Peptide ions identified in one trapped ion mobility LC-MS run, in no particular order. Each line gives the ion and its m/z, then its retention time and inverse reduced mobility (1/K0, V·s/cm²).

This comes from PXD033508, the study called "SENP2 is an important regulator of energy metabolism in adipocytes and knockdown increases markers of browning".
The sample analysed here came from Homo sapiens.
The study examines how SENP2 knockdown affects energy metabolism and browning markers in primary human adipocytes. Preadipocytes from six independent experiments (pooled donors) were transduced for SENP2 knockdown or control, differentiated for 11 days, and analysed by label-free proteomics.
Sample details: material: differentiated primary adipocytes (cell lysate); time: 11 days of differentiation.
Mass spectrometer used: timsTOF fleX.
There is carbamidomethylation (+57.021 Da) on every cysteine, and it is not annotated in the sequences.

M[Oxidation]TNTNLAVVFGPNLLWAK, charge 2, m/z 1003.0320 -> 1/K0 1.154, RT 76.2 min
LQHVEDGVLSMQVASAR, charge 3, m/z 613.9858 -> 1/K0 0.902, RT 28.7 min
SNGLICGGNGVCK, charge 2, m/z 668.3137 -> 1/K0 0.919, RT 9.2 min
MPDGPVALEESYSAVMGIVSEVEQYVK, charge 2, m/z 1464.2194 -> 1/K0 1.391, RT 81.8 min
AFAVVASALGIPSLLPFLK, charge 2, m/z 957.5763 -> 1/K0 1.168, RT 80.5 min
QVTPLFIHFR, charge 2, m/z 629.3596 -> 1/K0 0.921, RT 44.5 min
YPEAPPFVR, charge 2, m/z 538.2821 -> 1/K0 0.823, RT 29.8 min
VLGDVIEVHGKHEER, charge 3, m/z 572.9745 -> 1/K0 0.852, RT 7.8 min
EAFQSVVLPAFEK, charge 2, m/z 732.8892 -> 1/K0 0.985, RT 53.1 min
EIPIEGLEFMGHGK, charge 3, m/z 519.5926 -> 1/K0 0.824, RT 48.4 min
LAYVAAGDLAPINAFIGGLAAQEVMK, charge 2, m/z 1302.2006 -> 1/K0 1.360, RT 80.1 min
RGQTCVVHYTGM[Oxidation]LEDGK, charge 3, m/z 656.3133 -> 1/K0 0.868, RT 10.3 min
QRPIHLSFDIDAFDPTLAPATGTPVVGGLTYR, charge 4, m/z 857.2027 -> 1/K0 0.909, RT 67.6 min
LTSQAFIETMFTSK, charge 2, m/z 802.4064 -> 1/K0 1.043, RT 64.2 min
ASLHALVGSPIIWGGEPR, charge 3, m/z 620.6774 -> 1/K0 0.921, RT 49.7 min
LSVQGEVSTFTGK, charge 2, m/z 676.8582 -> 1/K0 0.931, RT 38.4 min
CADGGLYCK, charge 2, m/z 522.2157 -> 1/K0 0.822, RT 6.0 min
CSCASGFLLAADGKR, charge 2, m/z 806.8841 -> 1/K0 1.064, RT 26.9 min
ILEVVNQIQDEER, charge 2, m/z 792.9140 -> 1/K0 1.017, RT 37.3 min
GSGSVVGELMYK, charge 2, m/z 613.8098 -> 1/K0 0.885, RT 34.4 min
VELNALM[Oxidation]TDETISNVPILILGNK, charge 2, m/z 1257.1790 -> 1/K0 1.303, RT 77.4 min
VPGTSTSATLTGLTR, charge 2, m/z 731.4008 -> 1/K0 0.978, RT 25.4 min
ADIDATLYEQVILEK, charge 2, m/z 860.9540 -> 1/K0 1.079, RT 58.9 min
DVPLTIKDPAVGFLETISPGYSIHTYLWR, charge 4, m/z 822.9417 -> 1/K0 1.008, RT 79.1 min
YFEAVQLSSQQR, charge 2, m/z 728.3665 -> 1/K0 0.971, RT 27.1 min
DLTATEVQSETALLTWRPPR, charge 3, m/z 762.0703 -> 1/K0 0.970, RT 61.9 min
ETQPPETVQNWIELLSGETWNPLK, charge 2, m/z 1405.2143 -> 1/K0 1.370, RT 80.5 min
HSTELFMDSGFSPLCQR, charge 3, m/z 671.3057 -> 1/K0 0.816, RT 46.6 min
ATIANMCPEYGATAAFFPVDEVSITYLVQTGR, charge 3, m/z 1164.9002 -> 1/K0 1.164, RT 79.7 min
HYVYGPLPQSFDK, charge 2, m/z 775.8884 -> 1/K0 1.000, RT 29.2 min
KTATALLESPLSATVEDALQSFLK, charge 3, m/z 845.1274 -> 1/K0 0.964, RT 80.4 min
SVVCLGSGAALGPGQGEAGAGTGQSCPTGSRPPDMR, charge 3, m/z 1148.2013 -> 1/K0 1.053, RT 28.5 min
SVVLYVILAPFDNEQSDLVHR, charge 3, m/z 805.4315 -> 1/K0 0.983, RT 78.9 min
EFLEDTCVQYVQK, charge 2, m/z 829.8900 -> 1/K0 1.027, RT 32.5 min
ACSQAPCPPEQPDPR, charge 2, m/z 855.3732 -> 1/K0 1.007, RT 6.9 min